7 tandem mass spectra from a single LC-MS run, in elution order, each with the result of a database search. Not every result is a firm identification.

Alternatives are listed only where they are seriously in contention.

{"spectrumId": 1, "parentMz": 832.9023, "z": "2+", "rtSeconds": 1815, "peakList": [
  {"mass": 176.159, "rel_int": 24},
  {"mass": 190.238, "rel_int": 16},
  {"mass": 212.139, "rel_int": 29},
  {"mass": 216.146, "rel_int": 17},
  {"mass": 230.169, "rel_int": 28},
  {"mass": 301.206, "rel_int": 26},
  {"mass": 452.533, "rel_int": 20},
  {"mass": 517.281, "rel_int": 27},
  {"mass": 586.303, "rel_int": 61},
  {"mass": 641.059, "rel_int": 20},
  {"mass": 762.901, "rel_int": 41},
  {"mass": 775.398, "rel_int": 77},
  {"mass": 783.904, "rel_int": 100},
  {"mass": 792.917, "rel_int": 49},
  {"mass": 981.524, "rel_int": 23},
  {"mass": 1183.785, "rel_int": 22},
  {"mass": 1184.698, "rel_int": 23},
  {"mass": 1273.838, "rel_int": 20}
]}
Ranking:
1) (+229.16)-ASES(+79.97)PARGPSGSPR	0.55
Identified fragments: precursor-H3PO4++ 783.90; b4-H3PO4 586.30; cleaved tag 230.17; b3 517.28; b1 301.21; y10 981.52

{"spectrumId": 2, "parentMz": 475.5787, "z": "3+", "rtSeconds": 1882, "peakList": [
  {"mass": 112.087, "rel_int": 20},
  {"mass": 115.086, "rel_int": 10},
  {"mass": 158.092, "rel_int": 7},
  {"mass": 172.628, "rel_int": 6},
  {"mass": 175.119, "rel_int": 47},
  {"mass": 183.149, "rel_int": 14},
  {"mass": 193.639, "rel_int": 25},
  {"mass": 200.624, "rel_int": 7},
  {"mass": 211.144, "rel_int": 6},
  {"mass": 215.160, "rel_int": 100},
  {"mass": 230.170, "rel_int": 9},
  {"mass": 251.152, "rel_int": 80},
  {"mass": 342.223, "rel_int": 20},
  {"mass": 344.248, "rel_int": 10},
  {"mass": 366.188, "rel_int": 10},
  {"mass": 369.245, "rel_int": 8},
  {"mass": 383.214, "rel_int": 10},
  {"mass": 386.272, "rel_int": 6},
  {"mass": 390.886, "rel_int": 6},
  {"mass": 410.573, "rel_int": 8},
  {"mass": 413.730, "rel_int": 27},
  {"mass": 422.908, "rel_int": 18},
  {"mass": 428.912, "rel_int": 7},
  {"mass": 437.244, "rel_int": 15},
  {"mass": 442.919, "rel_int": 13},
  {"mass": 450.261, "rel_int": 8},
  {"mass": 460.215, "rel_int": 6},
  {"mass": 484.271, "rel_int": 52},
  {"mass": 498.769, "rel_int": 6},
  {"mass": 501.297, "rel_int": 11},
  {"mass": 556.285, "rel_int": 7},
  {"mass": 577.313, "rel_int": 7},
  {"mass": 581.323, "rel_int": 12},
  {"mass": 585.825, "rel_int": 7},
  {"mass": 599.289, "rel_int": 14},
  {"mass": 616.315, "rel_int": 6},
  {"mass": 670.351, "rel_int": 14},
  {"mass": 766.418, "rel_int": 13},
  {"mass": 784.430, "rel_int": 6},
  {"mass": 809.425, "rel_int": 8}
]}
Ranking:
1) (+229.16)-RDPISES(+79.97)RR	0.90
2) (+229.16)-RDPIS(+79.97)ESRR	0.10
These differ only in where the modification sits.
Chemical formula: C52[13C]4H99N19[15N]O21P
From protein: Frizzled-6 (FZD6, O60353)
Stretches of unproven order: P3-R8
Identified fragments under the best match: b2++ 251.15; b2-NH3 484.27; y1 175.12; y7-H3PO4++ 413.73; b1++ 193.64; Imm-R-NH3 112.09; internal-PI-CO 183.15; precursor-H3PO4+++ 442.92; b3-NH3 581.32; b2 501.30; cleaved tag 230.17; y1-NH3 158.09; y3-H3PO4++ 200.62; y5-H3PO4 616.32; internal-PI 211.14; b7-H3PO4++ 498.77; b1 386.27

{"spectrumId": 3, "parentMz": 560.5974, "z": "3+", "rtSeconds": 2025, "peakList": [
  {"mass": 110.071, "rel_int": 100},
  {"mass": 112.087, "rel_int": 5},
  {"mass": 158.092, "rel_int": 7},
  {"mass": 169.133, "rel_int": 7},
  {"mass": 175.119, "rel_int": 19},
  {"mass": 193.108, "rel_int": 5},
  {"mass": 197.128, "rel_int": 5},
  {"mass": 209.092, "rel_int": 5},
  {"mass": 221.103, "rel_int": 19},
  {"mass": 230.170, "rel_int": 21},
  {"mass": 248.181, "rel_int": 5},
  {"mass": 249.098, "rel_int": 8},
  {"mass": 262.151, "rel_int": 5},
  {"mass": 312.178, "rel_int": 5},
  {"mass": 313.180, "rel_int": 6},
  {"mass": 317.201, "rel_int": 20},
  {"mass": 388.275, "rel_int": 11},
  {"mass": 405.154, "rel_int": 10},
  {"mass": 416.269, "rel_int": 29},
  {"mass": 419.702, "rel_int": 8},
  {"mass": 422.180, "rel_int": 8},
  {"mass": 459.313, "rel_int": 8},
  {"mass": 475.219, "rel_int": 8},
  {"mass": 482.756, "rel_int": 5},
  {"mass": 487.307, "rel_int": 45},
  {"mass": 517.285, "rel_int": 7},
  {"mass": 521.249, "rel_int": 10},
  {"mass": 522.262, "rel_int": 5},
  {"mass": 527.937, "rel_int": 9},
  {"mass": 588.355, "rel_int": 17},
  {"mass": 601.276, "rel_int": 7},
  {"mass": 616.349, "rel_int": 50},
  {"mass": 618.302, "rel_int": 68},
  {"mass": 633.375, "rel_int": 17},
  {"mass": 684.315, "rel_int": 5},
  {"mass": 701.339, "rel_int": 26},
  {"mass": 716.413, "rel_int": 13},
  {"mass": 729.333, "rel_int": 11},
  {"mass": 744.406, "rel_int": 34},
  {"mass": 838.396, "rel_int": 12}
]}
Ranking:
1) (+229.16)-SVAEQHT(+79.97)PVC(+57.02)SR	0.99
Chemical formula: C63[13C]4H112N20[15N]O25PS
From protein: Histone-lysine N-methyltransferase 2D (KMT2D, O14686)
Stretches of unproven order: H6-T7
Identified fragments: Imm-H 110.07; y5 618.30; b4 616.35; b3 487.31; b5 744.41; b2 416.27; y6-H3PO4 701.34; cleaved tag 230.17; b1 317.20; y1 175.12; a4 588.36; a5 716.41; y7-H3PO4 838.40; a2 388.28; y4 521.25; y3-NH3 405.15; precursor-H3PO4+++ 527.94; y3 422.18; y7-H3PO4++ 419.70; a3 459.31; internal-PV-CO 169.13; y5-NH3 601.28; y1-NH3 158.09; y2 262.15; b7-H3PO4++ 482.76; internal-PV 197.13; Imm-R-NH3 112.09

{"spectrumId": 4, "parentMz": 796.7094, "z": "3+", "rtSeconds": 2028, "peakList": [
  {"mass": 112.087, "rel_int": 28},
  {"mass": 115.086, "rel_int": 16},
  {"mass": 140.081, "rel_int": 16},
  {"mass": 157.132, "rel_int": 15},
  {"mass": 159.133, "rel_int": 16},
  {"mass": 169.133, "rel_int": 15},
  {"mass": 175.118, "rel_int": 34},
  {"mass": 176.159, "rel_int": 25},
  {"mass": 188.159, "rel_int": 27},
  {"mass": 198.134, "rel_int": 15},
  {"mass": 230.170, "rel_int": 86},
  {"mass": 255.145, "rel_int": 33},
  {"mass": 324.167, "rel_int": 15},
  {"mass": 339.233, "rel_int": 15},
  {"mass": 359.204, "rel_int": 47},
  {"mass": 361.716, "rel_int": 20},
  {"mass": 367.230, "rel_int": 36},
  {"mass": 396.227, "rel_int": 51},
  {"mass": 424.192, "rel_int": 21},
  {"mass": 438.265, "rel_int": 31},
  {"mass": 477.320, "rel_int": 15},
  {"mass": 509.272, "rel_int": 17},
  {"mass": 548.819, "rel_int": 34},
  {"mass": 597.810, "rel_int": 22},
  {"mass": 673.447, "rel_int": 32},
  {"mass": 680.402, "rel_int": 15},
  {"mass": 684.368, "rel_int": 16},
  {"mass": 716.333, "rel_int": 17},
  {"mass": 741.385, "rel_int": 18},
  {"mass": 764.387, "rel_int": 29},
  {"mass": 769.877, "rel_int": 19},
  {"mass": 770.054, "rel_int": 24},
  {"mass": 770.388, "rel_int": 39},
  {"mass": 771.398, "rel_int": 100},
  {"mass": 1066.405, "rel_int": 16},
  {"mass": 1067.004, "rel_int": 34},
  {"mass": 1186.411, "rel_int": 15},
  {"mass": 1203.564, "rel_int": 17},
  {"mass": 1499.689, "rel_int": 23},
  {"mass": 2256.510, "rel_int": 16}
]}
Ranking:
1) (+229.16)-HAQRS(+79.97)PEASQTDSPVESPR	0.99
Chemical formula: C92[13C]4H156N30[15N]O38P
From protein: Tight junction protein ZO-3 (TJP3, O95049)
Stretches of unproven order: Q3-R4, P6-D12, P14-E16, S17-P18
Identified fragments: y7 771.40; cleaved tag 230.17; b5-H3PO4++ 396.23; y3 359.20; b1 367.23; y1 175.12; y2-NH3 255.15; b2 438.27; Imm-R-NH3 112.09; y14 1499.69; b4++ 361.72; b7-H3PO4++ 509.27; y6 684.37; a1 339.23

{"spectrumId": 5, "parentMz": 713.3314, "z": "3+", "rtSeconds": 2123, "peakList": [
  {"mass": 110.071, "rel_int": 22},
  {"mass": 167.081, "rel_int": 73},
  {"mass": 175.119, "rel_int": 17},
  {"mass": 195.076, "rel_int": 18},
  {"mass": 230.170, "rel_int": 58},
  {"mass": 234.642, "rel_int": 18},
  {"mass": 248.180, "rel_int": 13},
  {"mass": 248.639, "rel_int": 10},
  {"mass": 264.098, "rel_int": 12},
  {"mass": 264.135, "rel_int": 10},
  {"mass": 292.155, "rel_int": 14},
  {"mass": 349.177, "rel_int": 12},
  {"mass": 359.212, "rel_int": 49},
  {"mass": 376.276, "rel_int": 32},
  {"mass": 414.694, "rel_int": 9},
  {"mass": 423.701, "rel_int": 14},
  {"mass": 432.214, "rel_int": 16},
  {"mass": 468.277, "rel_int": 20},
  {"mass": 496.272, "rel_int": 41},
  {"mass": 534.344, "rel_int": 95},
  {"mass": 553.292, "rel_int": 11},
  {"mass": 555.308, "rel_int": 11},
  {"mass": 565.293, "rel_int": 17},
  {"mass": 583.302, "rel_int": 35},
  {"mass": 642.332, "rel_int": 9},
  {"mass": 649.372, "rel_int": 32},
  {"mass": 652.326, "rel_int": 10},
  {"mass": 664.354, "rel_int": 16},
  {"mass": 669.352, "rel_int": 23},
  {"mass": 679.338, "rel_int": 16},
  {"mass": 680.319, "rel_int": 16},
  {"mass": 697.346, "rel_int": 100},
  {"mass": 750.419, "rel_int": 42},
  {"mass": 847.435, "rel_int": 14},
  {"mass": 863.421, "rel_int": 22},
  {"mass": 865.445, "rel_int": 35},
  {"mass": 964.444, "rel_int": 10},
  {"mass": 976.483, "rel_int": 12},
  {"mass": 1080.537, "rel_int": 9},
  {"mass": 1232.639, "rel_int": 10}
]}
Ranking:
1) (+229.16)-EHSNPS(+79.97)PSQDTDGTK(+229.16)	0.99
Chemical formula: C79[13C]8H139N22[15N]2O36P
From protein: Signal-induced proliferation-associated 1-like protein 3 (SIPA1L3, O60292)
Stretches of unproven order: P5-P7, S8-Q9, G13-T14
Identified fragments: b4 697.35; y3 534.34; cleaved tag 230.17; b1 359.21; y5 750.42; b2 496.27; b3 583.30; y6 865.45; y1 376.28; y4 649.37; a4 669.35; b6-H3PO4 863.42; Imm-H 110.07; a2 468.28; b3-H2O 565.29; b4-H2O 679.34; b6-H3PO4++ 432.21; b4-NH3 680.32; b3++ 292.16; y6-H2O 847.44; b4++ 349.18; y7-NH3 976.48; a3 555.31; b2++ 248.64; y8 1080.54

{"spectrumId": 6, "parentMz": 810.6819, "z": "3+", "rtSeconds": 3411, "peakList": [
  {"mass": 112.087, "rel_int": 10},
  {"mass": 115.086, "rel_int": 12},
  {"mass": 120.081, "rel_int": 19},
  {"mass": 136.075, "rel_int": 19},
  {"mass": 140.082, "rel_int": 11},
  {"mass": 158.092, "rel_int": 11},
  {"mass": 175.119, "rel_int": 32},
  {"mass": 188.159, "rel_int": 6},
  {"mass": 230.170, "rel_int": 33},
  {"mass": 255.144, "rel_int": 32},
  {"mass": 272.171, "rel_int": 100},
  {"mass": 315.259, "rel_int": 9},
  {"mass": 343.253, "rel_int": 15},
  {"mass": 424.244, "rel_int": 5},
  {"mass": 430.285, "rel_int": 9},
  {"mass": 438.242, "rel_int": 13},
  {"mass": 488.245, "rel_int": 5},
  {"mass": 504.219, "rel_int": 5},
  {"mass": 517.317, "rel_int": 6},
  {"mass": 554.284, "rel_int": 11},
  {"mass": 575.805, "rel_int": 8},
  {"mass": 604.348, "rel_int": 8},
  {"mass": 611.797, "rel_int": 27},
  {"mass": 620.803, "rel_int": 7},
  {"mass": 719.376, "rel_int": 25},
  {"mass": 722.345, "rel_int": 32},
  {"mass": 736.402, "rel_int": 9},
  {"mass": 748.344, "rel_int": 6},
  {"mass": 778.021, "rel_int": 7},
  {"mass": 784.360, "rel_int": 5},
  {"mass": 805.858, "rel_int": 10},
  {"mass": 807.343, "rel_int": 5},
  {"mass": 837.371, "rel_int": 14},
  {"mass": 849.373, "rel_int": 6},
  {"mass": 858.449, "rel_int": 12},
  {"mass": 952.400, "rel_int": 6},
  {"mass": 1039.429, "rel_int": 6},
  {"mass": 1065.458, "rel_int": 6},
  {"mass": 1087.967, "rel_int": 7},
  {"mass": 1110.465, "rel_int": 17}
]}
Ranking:
1) (+229.16)-LSSSDRYS(+79.97)DASDDSFSEPR	0.99
Chemical formula: C94[13C]4H150N26[15N]O43P
From protein: CTP synthase 2 (CTPS2, Q9NRF8)
Stretches of unproven order: Y7-D9, S14-F15, S16-E17
Identified fragments: y2 272.17; cleaved tag 230.17; y2-NH3 255.14; y1 175.12; y6 722.35; b9-H3PO4++ 611.80; b5 719.38; Imm-Y 136.08; Imm-F 120.08; y10 1110.47; b1 343.25; y7 837.37; b6++ 438.24; b6-NH3 858.45; b8-H3PO4++ 554.28; y1-NH3 158.09; Imm-R-NH3 112.09; b13-H3PO4++ 805.86; a1 315.26; b2 430.29; b4 604.35; precursor-H3PO4+++ 778.02; b3 517.32; b12-H3PO4++ 748.34; y9 1039.43; b14-H3PO4++ 849.37; y8 952.40; y4 488.25; y14-H3PO4++ 807.34

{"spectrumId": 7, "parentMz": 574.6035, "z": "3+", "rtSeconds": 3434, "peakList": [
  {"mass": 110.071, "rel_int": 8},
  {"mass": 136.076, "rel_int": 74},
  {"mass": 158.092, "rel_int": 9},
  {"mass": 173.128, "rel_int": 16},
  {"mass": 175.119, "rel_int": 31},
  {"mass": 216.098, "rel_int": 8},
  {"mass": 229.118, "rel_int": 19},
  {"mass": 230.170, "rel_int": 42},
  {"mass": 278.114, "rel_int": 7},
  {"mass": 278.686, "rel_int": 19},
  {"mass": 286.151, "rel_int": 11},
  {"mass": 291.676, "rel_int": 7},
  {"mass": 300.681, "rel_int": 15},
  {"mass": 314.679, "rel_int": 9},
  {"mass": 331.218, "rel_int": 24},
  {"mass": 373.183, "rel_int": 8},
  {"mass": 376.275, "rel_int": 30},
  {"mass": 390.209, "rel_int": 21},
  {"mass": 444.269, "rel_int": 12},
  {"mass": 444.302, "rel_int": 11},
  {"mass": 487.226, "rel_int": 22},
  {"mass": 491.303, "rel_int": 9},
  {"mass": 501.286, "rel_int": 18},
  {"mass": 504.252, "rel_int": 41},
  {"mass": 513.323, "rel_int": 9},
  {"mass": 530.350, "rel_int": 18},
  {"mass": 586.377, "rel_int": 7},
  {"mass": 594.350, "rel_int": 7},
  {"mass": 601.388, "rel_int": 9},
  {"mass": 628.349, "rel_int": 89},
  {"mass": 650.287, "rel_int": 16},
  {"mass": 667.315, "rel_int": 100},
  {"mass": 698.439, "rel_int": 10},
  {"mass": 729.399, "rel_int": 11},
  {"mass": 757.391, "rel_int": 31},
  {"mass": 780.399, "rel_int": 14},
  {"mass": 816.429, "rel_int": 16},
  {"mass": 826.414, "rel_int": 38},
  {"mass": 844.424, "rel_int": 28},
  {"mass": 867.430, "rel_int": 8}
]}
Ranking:
1) (+229.16)-TLS(+79.97)DESIYNSQR	0.99
Chemical formula: C66[13C]4H114N18[15N]O29P
From protein: Signal-induced proliferation-associated 1-like protein 1 (SIPA1L1, O43166)
Stretches of unproven order: S3-E5, S10-Q11
Identified fragments: y5 667.32; b4-H3PO4 628.35; Imm-Y 136.08; cleaved tag 230.17; y4 504.25; y1 175.12; b5-H3PO4 757.39; b6-H3PO4 844.42; b1 331.22; y4-NH3 487.23; y3 390.21; y5-NH3 650.29; y6 780.40; b2 444.30; y2-NH3 286.15; y1-NH3 158.09; b3-H3PO4 513.32; y3-NH3 373.18; internal-SQ 216.10; y7 867.43; internal-YN 278.11

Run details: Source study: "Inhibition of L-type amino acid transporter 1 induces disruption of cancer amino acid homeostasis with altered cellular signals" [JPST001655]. Derived from Homo sapiens. Phosphoproteomics of three human biliary tract cancer cell lines treated briefly with the LAT1 inhibitor JPH203 versus untreated controls. Cells were treated for 15 or 30 minutes to find immediate phosphorylation signaling changes. Conditions of this sample: material: biliary tract cancer cells; strain: KKU-100; time: 30 min; extract: Fe(III)-IMAC phosphopeptide enrichment. Proteolytic enzyme: trypsin. Mass spectrometer: Q Exactive.